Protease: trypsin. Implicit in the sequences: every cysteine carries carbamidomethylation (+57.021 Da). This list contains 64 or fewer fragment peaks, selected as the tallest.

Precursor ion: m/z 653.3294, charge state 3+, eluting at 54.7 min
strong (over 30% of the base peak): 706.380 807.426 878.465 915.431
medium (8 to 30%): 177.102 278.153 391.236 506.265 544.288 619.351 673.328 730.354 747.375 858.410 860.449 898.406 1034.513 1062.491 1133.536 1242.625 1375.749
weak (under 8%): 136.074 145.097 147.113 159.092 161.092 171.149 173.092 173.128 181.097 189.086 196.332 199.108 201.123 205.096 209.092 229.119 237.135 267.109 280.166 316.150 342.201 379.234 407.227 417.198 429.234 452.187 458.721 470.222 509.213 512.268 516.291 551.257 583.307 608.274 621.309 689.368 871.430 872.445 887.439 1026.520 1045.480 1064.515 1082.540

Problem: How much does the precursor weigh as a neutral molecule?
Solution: With 1.00728 as the proton mass, (m/z − 1.00728) × 3 = 1956.966 Da.

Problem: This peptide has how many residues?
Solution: 18 residues in total.

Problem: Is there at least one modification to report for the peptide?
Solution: No, none to report.

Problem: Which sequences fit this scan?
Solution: EPVVHEGQGFATSIDLMK
Certainty: high, 99%

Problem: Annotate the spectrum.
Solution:
y_1: 147.113
y_2: 278.153
y_3: 391.236
y_4: 506.265
y_5: 619.351
y_6: 706.380
y_7: 807.426
y_8: 878.465
y_8-18: 860.449
b_2-18: 209.092
b_4-18: 407.227
b_5-18: 544.288
b_6-18: 673.328
b_7-18: 730.354
b_8-18: 858.410
b_9-18: 915.431
b_10-18: 1062.491
b_11-18: 1133.536
a_2: 199.108
internal AT-28: 145.097
internal TS-28: 161.092
internal AT: 173.092
internal SI-28: 173.128
internal GF-28: 177.102
internal TS: 189.086
internal SI: 201.123
internal GF: 205.096
internal ID: 229.119
internal VH: 237.135
internal HE: 267.109
internal SID: 316.150
internal IDL: 342.201
internal TSID: 417.198
internal SIDL: 429.234
internal HEGQ: 452.187

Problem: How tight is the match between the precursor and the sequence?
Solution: A theoretical m/z of 653.3278 puts the error at +2.5 ppm.